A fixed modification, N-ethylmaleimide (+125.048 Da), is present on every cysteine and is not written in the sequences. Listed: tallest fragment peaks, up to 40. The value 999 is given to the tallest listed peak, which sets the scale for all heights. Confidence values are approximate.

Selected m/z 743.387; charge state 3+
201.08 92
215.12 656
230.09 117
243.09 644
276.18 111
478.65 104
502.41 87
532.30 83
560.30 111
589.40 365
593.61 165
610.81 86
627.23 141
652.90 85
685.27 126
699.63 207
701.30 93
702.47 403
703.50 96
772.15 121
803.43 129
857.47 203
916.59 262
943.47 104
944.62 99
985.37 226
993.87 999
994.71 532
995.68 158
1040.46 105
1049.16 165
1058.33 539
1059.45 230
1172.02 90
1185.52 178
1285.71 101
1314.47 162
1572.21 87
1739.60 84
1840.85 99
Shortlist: {"IETELRDICNDVLSLLEK": "99%"}
Modified residues: only the fixed ones
Molecular formula: C96H162N24O34S
Matched intensity: 55%
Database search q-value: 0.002
Ion assignments:
* 993.87 = y16^2+
* 215.12 = a2
* 243.09 = b2
* 1058.33 = y17^2+
* 702.47 = y6
* 589.40 = y5
* 916.59 = y8
* 857.47 = b7
* 1049.16 = y17-H2O^2+
* 276.18 = y2
* 943.47 = y15^2+
* 703.50 = y6 M+1
* 502.41 = y4

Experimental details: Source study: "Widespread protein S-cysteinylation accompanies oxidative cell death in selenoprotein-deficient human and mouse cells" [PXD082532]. Organisms in this study: Homo sapiens and Mus musculus. Recorded for this sample: extract: in-gel tryptic digest. The proteins had been digested by trypsin. MS instrument: Orbitrap Fusion Lumos | fragmentation: HCD. Fragments were measured at unit resolution, so match them within 0.5 m/z.